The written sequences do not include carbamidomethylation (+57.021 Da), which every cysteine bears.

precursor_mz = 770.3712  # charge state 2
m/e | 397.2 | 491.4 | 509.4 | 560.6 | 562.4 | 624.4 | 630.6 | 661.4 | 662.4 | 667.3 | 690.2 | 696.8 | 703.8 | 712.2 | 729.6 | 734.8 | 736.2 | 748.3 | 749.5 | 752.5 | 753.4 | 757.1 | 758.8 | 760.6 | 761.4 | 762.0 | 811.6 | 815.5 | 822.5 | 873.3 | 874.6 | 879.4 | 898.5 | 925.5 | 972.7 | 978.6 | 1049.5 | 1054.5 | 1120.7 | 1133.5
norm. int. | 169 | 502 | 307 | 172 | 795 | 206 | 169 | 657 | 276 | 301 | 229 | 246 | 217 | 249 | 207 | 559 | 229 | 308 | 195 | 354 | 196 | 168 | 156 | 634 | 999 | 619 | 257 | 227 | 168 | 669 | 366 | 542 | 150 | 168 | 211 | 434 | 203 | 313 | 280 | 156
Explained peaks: 491.4 is y5 | 562.4 is y6 | 661.4 is y7 | 662.4 is y7 iso1 | 667.3 is b5 | 760.6 is y8 | 761.4 is precursor-H2O^2+ | 879.4 is b7 | 972.7 is y10 | 978.6 is b8 | 1049.5 is b9 | 1120.7 is b10
Leading candidate: YDECVLVVAAGDTK
ID confidence: confident
Not ruled out: -
Mods: only the fixed ones
Formula: C66H106N16O24S
Calculated mass: 1538.7287 Da
Precursor error: -0.5 ppm
Matched intensity: 44%
Bond coverage: 7 of 13
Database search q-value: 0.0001
Order not fixed by the main ion series: Y1-C4, G11-K14

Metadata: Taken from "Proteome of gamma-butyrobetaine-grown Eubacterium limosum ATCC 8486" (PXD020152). The sample is from Eubacterium limosum. Digestion: trypsin. Spectra were acquired on Orbitrap Fusion. MS2 resolution: low (0.5 m/z tolerance).